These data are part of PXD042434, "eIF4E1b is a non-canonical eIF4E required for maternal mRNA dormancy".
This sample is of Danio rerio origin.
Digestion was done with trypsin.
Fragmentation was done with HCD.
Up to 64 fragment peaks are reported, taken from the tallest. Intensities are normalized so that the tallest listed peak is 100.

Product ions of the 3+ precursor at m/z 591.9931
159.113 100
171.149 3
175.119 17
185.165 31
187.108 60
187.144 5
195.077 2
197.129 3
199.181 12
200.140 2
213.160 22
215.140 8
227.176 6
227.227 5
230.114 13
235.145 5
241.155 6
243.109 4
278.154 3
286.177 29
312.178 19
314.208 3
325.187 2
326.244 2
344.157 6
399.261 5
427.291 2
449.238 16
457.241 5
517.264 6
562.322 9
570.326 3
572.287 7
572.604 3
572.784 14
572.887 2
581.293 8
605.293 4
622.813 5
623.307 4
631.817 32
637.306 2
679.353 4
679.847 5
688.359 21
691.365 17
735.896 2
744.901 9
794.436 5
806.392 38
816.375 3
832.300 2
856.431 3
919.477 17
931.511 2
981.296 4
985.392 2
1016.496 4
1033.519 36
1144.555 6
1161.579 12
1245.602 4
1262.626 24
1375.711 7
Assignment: SVVIITQNIDELHHR (0.99)
Theoretical neutral mass: 1772.9533 Da; Explained intensity: 91%; Cleavages seen: 13 of 14; Protein's organism: Danio rerio
Peaks accounted for:
159.113 100 a2
171.149 3 unassigned
175.119 17 y1
185.165 31 int. VI-CO
187.108 60 b2
187.144 5 int. IT-CO
195.077 2 unassigned
197.129 3 int. IT-H2O
199.181 12 int. II-CO
200.140 2 unassigned
213.160 22 int. VI
215.140 8 int. IT
227.176 6 int. II
227.227 5 unassigned
230.114 13 int. TQ
235.145 5 unassigned
241.155 6 unassigned
243.109 4 int. QN
278.154 3 unassigned
286.177 29 b3
312.178 19 y2
314.208 3 unassigned
325.187 2 unassigned
326.244 2 int. VII
344.157 6 int. TQN
399.261 5 b4
427.291 2 int. VIIT
449.238 16 y3
457.241 5 int. ITQN
517.264 6 y8(2+)
562.322 9 y4
570.326 3 unassigned
572.287 7 y9-H2O(2+)
572.604 3 unassigned
572.784 14 y9-NH3(2+)
572.887 2 unassigned
581.293 8 y9(2+)
605.293 4 unassigned
622.813 5 y10-H2O(2+)
623.307 4 y10-NH3(2+)
631.817 32 y10(2+)
637.306 2 unassigned
679.353 4 y11-H2O(2+)
679.847 5 y11-NH3(2+)
688.359 21 y11(2+)
691.365 17 y5
735.896 2 y12-H2O(2+)
744.901 9 y12(2+)
794.436 5 y13(2+)
806.392 38 y6
816.375 3 unassigned
832.300 2 unassigned
856.431 3 unassigned
919.477 17 y7
931.511 2 unassigned
981.296 4 unassigned
985.392 2 unassigned
1016.496 4 y8-NH3
1033.519 36 y8
1144.555 6 y9-NH3
1161.579 12 y9
1245.602 4 y10-NH3
1262.626 24 y10
1375.711 7 y11